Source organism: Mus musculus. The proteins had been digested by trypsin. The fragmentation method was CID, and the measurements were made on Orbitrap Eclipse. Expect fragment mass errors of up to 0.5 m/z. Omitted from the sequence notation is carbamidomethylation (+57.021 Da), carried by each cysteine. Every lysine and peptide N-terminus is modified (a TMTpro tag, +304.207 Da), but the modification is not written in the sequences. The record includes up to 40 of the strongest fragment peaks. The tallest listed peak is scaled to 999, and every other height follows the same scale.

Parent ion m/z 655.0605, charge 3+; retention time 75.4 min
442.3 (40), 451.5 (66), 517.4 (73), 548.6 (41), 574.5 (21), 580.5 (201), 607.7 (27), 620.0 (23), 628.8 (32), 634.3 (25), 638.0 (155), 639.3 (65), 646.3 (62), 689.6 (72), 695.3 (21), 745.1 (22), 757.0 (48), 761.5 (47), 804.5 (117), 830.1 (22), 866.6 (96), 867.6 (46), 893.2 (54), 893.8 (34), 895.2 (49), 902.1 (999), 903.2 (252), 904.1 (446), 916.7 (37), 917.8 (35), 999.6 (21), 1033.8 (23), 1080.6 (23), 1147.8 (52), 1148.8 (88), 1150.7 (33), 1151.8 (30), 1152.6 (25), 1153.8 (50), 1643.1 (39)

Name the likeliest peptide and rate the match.
* GLVDDFEKK [near certain, 98%]

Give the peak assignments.
y4++ (580.5), y5++ (638.0), b5 (804.5), y2-NH3 (866.6), b4 (689.6), y1 (451.5), b8++ (757.0), y2-NH3 isotope (867.6), y2++ (442.3), b7 (1080.6), y7++ (745.1), b3 (574.5)

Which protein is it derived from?
ATP synthase peripheral stalk subunit d, mitochondrial (Atp5pd, Q9DCX2), residues 65 to 73.

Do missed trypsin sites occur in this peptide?
Count: 1. Location: after K8.